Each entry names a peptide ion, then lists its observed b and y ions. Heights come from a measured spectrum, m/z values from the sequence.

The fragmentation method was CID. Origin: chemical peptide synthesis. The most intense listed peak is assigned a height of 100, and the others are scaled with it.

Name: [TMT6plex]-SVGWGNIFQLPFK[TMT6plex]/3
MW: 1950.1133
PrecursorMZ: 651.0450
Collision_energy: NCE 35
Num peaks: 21
310.702 16 y3^2
367.244 5 y4^2
376.276 22 y1
416.271 1 b2
431.273 2 y5^2
473.292 5 b3
504.808 4 y6^2
523.344 10 y2
561.350 2 y7^2
618.371 2 y8^2
620.397 100 y3
659.371 3 b4
716.393 1 b5
733.481 7 y4
830.436 6 b6
861.540 4 y5
943.520 20 b7
1008.608 2 y6
1090.588 3 b8
1218.647 3 b9
1331.731 4 b10

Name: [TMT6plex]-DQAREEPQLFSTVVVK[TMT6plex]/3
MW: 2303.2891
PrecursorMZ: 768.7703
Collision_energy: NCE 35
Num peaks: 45
287.710 2 y3^2
337.244 2 y4^2
345.197 24 b1
350.701 2 b4^2
376.276 60 y1
387.768 2 y5^2
415.222 6 b5^2
431.284 6 y6^2
473.256 13 b2
475.344 54 y2
479.743 32 b6^2
504.818 7 y7^2
528.270 6 b7^2
544.293 5 b3
561.360 2 y8^2
574.413 96 y3
592.299 29 b8^2
625.390 12 y9^2
648.841 57 b9^2
673.481 46 y4
700.394 12 b4
722.375 65 b10^2
738.437 13 y11^2
774.529 11 y5
802.958 12 y12^2
816.415 61 b12^2
829.437 5 b5
861.561 39 y6
865.949 100 b13^2
881.009 9 y13^2
915.483 71 b14^2
916.528 16 y14^2
958.479 10 b6
965.018 30 b15^2
980.557 22 y15^2
1008.629 21 y7
1055.532 2 b7
1121.713 7 y8
1183.590 2 b8
1249.772 6 y9
1296.675 6 b9
1346.824 17 y10
1443.743 4 b10
1530.775 1 b11
1829.959 1 b14

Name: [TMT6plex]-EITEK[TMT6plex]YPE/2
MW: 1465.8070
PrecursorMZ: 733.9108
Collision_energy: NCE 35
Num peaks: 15
245.113 5 y2
359.213 26 b1
408.177 2 y3
472.297 13 b2
530.326 82 b5^2
573.345 9 b3
611.858 100 b6^2
660.384 23 b7^2
702.387 33 b4
765.434 18 y4
894.477 8 y5
995.525 23 y6
1059.645 6 b5
1108.609 17 y7
1222.708 8 b6

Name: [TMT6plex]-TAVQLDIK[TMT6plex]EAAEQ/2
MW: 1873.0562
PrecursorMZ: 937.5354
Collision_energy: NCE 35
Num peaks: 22
331.218 4 b1
402.255 7 b2
501.323 10 b3
623.348 3 y9^2
629.382 13 b4
664.421 14 b8^2
728.942 33 b9^2
742.466 10 b5
764.461 35 b10^2
772.430 3 y12^2
799.980 43 b11^2
857.493 44 b6
864.501 100 b12^2
904.494 24 y6
970.577 6 b7
1017.578 28 y7
1132.605 10 y8
1245.689 9 y9
1327.835 2 b8
1373.747 6 y10
1472.816 4 y11
1543.853 5 y12

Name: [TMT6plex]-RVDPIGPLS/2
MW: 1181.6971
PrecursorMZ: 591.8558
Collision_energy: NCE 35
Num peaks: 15
316.187 7 y3
349.213 2 b4^2
373.208 13 y4
386.271 7 b1
405.755 7 b5^2
434.266 9 b6^2
482.793 30 b7^2
485.340 4 b2
486.292 3 y5
539.335 53 b8^2
600.367 100 b3
697.419 1 b4
698.372 1 y7
810.503 14 b5
867.525 11 b6

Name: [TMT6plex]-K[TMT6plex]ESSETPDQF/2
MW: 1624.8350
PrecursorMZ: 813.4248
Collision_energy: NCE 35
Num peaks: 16
294.145 2 y2
506.225 13 y4
510.292 20 b5^2
560.816 15 b6^2
587.428 6 b1
607.272 7 y5
609.343 2 b7^2
666.856 100 b8^2
716.471 11 b2
730.885 76 b9^2
736.315 1 y6
803.503 1 b3
890.535 3 b4
1019.577 17 b5
1120.625 37 b6
1332.705 4 b8

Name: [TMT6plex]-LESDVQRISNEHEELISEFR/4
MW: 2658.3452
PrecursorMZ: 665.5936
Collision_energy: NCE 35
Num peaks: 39
322.187 28 y2
343.254 2 b1
451.230 5 y3
472.297 4 b2
511.761 1 y8^2
529.296 5 b7^2
538.262 28 y4
546.620 37 b12^3
559.329 3 b3
580.291 10 y9^2
585.838 6 b8^2
586.964 2 y14^3
589.634 53 b13^3
629.354 5 b9^2
632.648 100 b14^3
644.812 12 y10^2
651.346 38 y5
670.343 12 b15^3
674.356 24 b4
686.375 8 b10^2
701.015 4 y17^3
708.037 13 b16^3
730.026 5 y18^3
737.048 11 b17^3
745.350 3 y12^2
750.896 62 b11^2
764.430 19 y6
773.424 2 b5
780.062 17 b18^3
801.892 3 y13^2
819.426 25 b12^2
829.085 6 b19^3
883.947 3 b13^2
893.473 23 y7
901.483 5 b6
948.468 3 b14^2
1005.010 4 b15^2
1022.515 16 y8
1061.552 1 b16^2

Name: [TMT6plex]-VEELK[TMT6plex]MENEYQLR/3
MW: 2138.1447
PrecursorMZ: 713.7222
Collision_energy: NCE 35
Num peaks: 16
458.281 22 b2
529.337 67 b5^2
579.325 44 y4
587.324 22 b3
594.857 22 b6^2
659.378 33 b7^2
776.921 44 y10^2
780.921 100 b9^2
822.410 33 y6
841.443 33 y11^2
862.453 44 b10^2
905.964 56 y12^2
926.482 78 b11^2
951.453 11 y7
983.024 56 b12^2
1082.494 11 y8